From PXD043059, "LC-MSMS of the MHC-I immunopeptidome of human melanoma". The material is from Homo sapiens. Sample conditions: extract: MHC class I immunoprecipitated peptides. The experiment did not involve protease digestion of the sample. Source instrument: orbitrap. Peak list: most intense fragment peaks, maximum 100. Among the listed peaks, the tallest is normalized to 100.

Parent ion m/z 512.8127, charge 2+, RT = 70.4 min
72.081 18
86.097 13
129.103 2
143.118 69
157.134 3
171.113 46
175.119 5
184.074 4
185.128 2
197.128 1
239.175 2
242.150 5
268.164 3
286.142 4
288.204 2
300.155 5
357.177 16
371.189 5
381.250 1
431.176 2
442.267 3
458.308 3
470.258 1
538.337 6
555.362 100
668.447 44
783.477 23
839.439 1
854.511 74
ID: AVADIPGIIR (prob. 99%)
Modifications: none
Elemental formula: C46H81N13O13
Precursor mass error: +3.1 ppm
Taxon: Homo sapiens
Precursor neutral mass: 1023.611 Da
Stretches of unproven order: A1-V2, G7-I8
Fragment assignments:
555.362  y5
854.511  y8
143.118  a2
171.113  b2
668.447  y6
783.477  y7
72.081  immonium V
357.177  b4
86.097  immonium L/I
538.337  y5-NH3
300.155  int(ADI)
242.150  b3
175.119  y1
286.142  int(VAD)
442.267  a5
458.308  y4
268.164  int(IPG)
288.204  y2
470.258  b5
381.250  int(IPGI)